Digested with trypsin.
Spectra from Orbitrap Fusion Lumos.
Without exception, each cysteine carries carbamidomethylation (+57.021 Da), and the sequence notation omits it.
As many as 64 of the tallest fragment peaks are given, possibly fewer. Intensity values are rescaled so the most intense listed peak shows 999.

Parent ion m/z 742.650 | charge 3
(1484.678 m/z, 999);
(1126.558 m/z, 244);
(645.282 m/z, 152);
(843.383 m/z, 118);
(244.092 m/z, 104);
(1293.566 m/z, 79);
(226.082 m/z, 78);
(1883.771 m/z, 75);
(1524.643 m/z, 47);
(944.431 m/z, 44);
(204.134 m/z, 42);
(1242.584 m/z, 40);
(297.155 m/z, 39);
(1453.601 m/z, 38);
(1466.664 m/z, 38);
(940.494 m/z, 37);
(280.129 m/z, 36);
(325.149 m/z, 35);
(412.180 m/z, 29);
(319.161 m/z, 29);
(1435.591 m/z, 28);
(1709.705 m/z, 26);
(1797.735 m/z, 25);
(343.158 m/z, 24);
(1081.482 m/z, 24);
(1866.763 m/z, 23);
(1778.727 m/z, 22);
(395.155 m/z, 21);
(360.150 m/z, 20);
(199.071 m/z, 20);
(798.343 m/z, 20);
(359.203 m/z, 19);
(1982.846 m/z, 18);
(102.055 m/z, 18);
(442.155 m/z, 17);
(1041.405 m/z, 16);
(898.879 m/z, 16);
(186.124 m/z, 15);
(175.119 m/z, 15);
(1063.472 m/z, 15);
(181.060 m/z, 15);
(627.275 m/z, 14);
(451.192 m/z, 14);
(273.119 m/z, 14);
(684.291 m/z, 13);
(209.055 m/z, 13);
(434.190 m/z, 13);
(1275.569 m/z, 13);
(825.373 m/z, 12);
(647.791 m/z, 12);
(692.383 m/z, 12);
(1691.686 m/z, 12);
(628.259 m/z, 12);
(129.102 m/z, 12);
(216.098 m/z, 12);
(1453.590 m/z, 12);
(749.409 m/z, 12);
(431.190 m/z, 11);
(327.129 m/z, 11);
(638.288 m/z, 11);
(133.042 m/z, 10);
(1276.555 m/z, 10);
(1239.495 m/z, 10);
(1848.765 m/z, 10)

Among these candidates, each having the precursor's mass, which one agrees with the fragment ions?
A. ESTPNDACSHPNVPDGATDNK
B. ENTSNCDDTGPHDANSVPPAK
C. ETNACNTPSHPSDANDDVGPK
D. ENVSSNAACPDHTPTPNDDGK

Answer: D

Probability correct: 99%
Labelled peaks: a_1 = 102.055; y_1-H2O = 129.102; C(cam) immonium = 133.042; y_2-H2O = 186.124; y_2 = 204.134; a_2 = 216.098; b_2-H2O = 226.082; b_2 = 244.092; internal-SNA = 273.119; y_3 = 319.161; b_3-H2O = 325.149; internal-PND = 327.129; b_3 = 343.158; internal-SSNA = 360.150; b_4-H2O = 412.180; y_4 = 434.190; internal-PNDD = 442.155; internal-PDHT = 451.192; y_6-H2O = 627.275; y_6-NH3 = 628.259; y_12-H2O(2+) = 638.288; y_6 = 645.282; b_7-H2O = 684.291; y_15(2+) = 798.343; y_8-H2O = 825.373; y_8 = 843.383; y_17(2+) = 898.879; y_9 = 944.431; y_10-H2O = 1063.472; y_10 = 1081.482; y_12-H2O = 1275.569; y_12-NH3 = 1276.555; y_12 = 1293.566; y_13-H2O = 1435.591; y_13 = 1453.601; y_14 = 1524.643; y_16-H2O = 1691.686; y_16 = 1709.705; y_17-H2O = 1778.727; y_18-NH3 = 1866.763; y_18 = 1883.771; y_19 = 1982.846